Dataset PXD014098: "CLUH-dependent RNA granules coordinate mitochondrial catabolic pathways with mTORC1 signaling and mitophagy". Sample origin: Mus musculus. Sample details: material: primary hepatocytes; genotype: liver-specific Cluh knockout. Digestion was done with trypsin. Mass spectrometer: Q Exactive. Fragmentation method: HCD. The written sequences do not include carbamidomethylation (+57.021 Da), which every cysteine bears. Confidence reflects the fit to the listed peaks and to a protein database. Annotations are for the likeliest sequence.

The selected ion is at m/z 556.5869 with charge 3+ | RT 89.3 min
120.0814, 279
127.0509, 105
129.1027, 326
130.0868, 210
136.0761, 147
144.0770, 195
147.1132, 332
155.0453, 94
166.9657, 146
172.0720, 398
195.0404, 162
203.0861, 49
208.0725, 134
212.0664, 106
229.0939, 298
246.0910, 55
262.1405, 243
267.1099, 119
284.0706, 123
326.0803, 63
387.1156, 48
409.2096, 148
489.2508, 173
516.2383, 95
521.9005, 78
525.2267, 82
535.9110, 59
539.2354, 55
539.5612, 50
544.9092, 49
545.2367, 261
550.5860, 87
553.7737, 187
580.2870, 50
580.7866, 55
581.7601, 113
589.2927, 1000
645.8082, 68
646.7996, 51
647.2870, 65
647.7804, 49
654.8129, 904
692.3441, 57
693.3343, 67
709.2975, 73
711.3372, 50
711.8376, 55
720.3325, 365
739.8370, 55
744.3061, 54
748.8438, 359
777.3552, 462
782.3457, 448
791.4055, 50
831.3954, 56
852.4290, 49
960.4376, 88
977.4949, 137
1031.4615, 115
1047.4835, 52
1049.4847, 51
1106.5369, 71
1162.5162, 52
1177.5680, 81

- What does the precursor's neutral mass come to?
  M = (m/z − 1.00728) × 3 = 1666.739 Da.

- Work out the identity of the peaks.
    147.1132 y1 +K
  262.1405 y2 +D
  409.2096 y3 +F
  693.3343 y5 +HF
  977.4949 y8 +GAR
  489.2508 y8(2+)
  1106.5369 y9 +E
  553.7737 y9(2+)
  1177.5680 y10 +A
  589.2927 y10(2+)
  654.8129 y11(2+) +M
  720.3325 y12(2+) +M
  748.8438 y13(2+) +G
  777.3552 y14(2+) +G
  172.0720 b2 +NG
  229.0939 b3 +G
  129.1027 y1-18
  130.0868 y1-17
  580.2870 y10-18(2+)
  645.8082 y11-18(2+)
  739.8370 y13-18(2+)
  155.0453 b2-17
  212.0664 b3-17
  144.0770 a2
  550.5860 parent-18(3+)
  203.0861 internal MA
  246.0910 internal GGM
  120.0814 Imm-F
  580.7866 y10-18(2+) M+1

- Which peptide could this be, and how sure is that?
  NGGMMAEGARHFFDK - 99%

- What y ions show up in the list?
  y1, y2, y3, y5, y8, y9, y10, y11, y12, y13 and y14.

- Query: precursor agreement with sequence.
  By calculation the m/z is 556.5854, which means an error of +2.7 ppm.

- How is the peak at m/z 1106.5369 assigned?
  The peak at m/z 1106.5369 is the ion y9, which here means the last 9 residues (EGARHFFDK), charge 1+.